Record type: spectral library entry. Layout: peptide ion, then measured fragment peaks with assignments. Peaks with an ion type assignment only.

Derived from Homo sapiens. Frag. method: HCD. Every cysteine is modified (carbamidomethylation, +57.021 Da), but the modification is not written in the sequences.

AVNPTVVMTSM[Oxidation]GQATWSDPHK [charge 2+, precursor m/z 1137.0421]
-----
mz[143.118]=10 "a2"
mz[171.113]=25 "b2"
mz[212.103]=7 "int NP"
mz[214.119]=6 "int VN"
mz[235.119]=27 "int PH"
mz[280.166]=9 "int PTV-H2O"
mz[284.174]=9 "y2"
mz[285.155]=39 "b3"
mz[295.141]=9 "int NPT-H2O"
mz[298.176]=9 "int PTV"
mz[313.151]=6 "int NPT"
mz[363.215]=5 "y3-H2O"
mz[381.225]=100 "y3"
mz[397.242]=19 "int PTVV"
mz[412.220]=8 "int VNPT"
mz[465.245]=20 "b5-H2O"
mz[466.235]=7 "b5-NH3"
mz[483.255]=22 "b5"
mz[496.251]=7 "y4"
mz[554.329]=5 "a6"
mz[564.315]=40 "b6-H2O"
mz[582.325]=29 "b6"
mz[583.284]=10 "y5"
mz[664.364]=9 "b7-NH3"
mz[681.390]=19 "b7"
mz[769.358]=9 "y6"
mz[870.399]=22 "y7"
mz[941.442]=23 "y8"
mz[994.961]=44 "y18^2"
mz[1043.482]=7 "y19-NH3^2"
mz[1051.966]=18 "y19^2"
mz[1069.522]=7 "y9"
mz[1126.522]=27 "y10"
mz[1360.582]=19 "y12"
mz[1461.628]=21 "y13"
mz[1592.701]=32 "y14"
mz[1691.751]=41 "y15"
-----
Confidence: confident, 99%

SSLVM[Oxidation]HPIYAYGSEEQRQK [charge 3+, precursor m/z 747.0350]
-----
mz[110.072]=35 "imm(H)"
mz[129.102]=59 "y1-H2O"
mz[130.086]=28 "y1-NH3"
mz[136.076]=85 "imm(Y)"
mz[147.077]=9 "a2"
mz[147.113]=76 "y1"
mz[173.129]=10 "int SL-CO"
mz[175.072]=14 "b2"
mz[201.124]=8 "int SL"
mz[211.146]=8 "int PI"
mz[235.109]=10 "int YA"
mz[270.146]=53 "b3-H2O"
mz[285.102]=8 "int M[Oxidation]H"
mz[288.155]=42 "b3"
mz[387.222]=11 "b4"
mz[481.238]=13 "y8^2"
mz[559.331]=11 "y4"
mz[562.770]=14 "y9^2"
mz[598.284]=12 "y10^2"
mz[671.318]=9 "b6"
mz[679.820]=10 "y11^2"
mz[680.322]=14 "y11^2+i"
mz[725.703]=56 "prec-CH4SO^3"
mz[741.019]=29 "prec-H2O^3"
mz[784.888]=100 "y13^2"
mz[817.412]=11 "y6"
mz[844.408]=16 "y14-H2O^2"
mz[853.418]=73 "y14^2"
mz[904.447]=11 "y7"
mz[905.452]=12 "y7+i"
mz[926.932]=47 "y15^2"
mz[944.449]=12 "y8-NH3"
mz[961.466]=47 "y8"
mz[1115.551]=13 "b10"
mz[1124.540]=14 "y9"
-----
Confidence: confident, 99%